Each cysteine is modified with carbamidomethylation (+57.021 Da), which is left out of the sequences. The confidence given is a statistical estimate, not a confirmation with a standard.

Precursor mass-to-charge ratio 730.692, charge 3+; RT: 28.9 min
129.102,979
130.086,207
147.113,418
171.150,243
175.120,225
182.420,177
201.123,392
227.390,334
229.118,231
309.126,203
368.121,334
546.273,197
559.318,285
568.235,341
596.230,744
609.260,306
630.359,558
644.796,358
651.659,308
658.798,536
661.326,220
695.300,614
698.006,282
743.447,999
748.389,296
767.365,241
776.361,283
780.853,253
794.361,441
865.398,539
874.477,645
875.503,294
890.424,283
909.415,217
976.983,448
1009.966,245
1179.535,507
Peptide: VEDDHVVVDGNHMLAGQNLK - 99%
Modifications: none
Explained intensity: 64%
Cleavages seen: 10 of 19
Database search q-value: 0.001
Source protein: FKBP-type peptidyl-prolyl cis-trans isomerase SlyD (slyD, P0A9L1)
Protein positions: 112-131
Protein's organism: Escherichia coli
Neutral mass: 2189.054 Da
Assignments:
129.102: y1-H2O
130.086: y1-NH3
147.113: y1
201.123: a2
229.118: b2
368.121: internal DDH
559.318: y5
568.235: a5
596.230: b5
630.359: y6
658.798: b12 2+
695.300: b6
743.447: y7
748.389: y14 2+
776.361: b7-H2O
780.853: b14 2+
794.361: b7
874.477: y8
1179.535: b11

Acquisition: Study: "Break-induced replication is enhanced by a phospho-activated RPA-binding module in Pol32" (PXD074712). Species in the dataset: Escherichia coli and Saccharomyces cerevisiae. The sample was digested using trypsin. Note that the data were acquired on Orbitrap Exploris 480 with HCD fragmentation.